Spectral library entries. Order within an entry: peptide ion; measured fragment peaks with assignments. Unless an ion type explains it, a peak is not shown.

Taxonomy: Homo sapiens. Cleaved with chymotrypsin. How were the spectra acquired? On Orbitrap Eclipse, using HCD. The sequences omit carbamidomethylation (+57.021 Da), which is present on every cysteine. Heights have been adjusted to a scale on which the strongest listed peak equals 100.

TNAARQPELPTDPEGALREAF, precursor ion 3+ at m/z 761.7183
120.080   8 (immonium F),
166.086   8 (y1),
171.112   7 (PT-CO internal),
185.091   4 (DP-CO internal),
188.102   3 (a2),
199.107   10 (PT internal),
213.087   4 (DP internal),
215.137   4 (EL-CO internal),
216.098   10 (b2),
226.119   3 (QP internal),
227.102   14 (PE internal),
237.121   4 (y2),
243.134   4 (EL internal),
249.123   2 (b5-NH3^2+),
258.110   3 (EGA internal),
284.124   6 (PEG internal),
287.135   3 (b3),
296.124   12 (PTD-H2O internal),
314.134   23 (PTD internal),
342.129   6 (DPE internal),
426.208   3 (b8-NH3^2+),
427.221   3 (LPTD internal),
434.719   4 (b8^2+),
482.259   3 (b9-H2O^2+),
495.258   20 (y9^2+),
514.268   6 (b5),
522.268   4 (y4),
635.348   6 (y5),
639.316   3 (b12-NH3^2+),
642.333   13 (b6),
642.807   3 (y12-H2O^2+),
651.818   19 (y12^2+),
763.409   34 (y7),
840.429   7 (a8),
851.415   5 (b8-NH3),
868.428   57 (b8),
892.448   19 (y8),
953.510   19 (a9),
964.494   4 (b9-NH3),
981.510   62 (b9),
989.504   100 (y9),
1034.523   4 (y19^2+),
1035.031   6 (y19^2+ iso1),
1104.525   12 (y10),
1179.614   6 (b11),
1205.577   13 (y11),
1294.637   33 (b12),
1302.626   30 (y12)
Chance of being right: 99%

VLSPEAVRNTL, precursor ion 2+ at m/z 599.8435
132.102   2 (y1),
157.097   10 (SP-CO internal),
173.092   5 (EA-CO internal),
173.128   2 (LS-CO internal),
183.113   2 (LS-H2O internal),
185.092   10 (SP internal),
185.165   54 (a2),
199.108   8 (PE-CO internal),
201.087   3 (EA internal),
201.124   12 (LS internal),
213.160   44 (b2),
215.139   2 (y2-H2O),
227.103   11 (PE internal),
233.150   2 (y2),
296.124   5 (SPE-H2O internal),
298.140   5 (PEA internal),
300.192   13 (b3),
314.135   5 (SPE internal),
385.173   4 (SPEA internal),
441.248   4 (y8-H2O^2+),
441.742   5 (y8-NH3^2+),
450.252   70 (y8^2+),
484.762   10 (y9-H2O^2+),
493.767   8 (y9^2+),
503.295   11 (y4),
553.306   3 (PEAVR internal),
602.363   15 (y5),
656.372   2 (y6-NH3),
673.399   50 (y6),
784.432   7 (y7-H2O),
802.441   46 (y7),
881.487   2 (y8-H2O),
882.468   3 (y8-NH3),
899.494   96 (y8),
969.509   4 (y9-NH3),
986.524   100 (y9),
1099.607   10 (y10)
Chance of being right: 99%

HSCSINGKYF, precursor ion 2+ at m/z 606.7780
120.081   47 (immonium F),
133.043   11 (immonium C(cam)),
136.075   100 (immonium Y),
166.086   38 (y1),
225.098   35 (b2),
329.150   31 (y2),
433.703   9 (b8-H2O^2+),
434.195   16 (b8-NH3^2+),
454.149   14 (b4-H2O),
457.248   8 (y3),
472.161   15 (b4),
515.234   15 (b9-H2O^2+),
524.241   18 (b9^2+),
557.251   20 (a5),
567.237   34 (b5-H2O),
585.247   22 (b5),
699.289   22 (b6),
756.312   27 (b7),
867.388   10 (b8-NH3),
884.406   22 (b8),
885.414   23 (b8 iso1)
Chance of being right: 99%

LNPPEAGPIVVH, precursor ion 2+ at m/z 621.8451
156.076   51 (y1),
200.139   5 (a2),
211.107   7 (b2-NH3),
226.120   5 (AGP internal),
228.134   19 (b2),
255.144   12 (y2),
298.139   3 (PEA internal),
324.156   4 (PPE internal),
354.214   5 (y3),
395.193   8 (PPEA internal),
452.216   5 (PPEAG internal),
459.756   26 (y9^2+),
508.282   100 (y10^2+),
551.279   3 (b5),
564.353   3 (y5),
565.293   4 (y11^2+),
692.412   7 (y7),
821.451   10 (y8),
918.503   19 (y9),
1015.553   19 (y10)
Chance of being right: 99%

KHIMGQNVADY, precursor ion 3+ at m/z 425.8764
136.075   100 (immonium Y),
182.081   71 (y1),
249.136   6 (b2-NH3),
266.161   12 (b2),
297.109   14 (y2),
300.130   6 (GQN internal),
339.672   8 (b6-NH3^2+),
379.246   12 (b3),
396.693   9 (b7-NH3^2+),
405.208   22 (b7^2+),
510.285   7 (b4),
695.364   16 (b6),
792.390   11 (b7-NH3),
809.413   31 (b7)
Chance of being right: 99%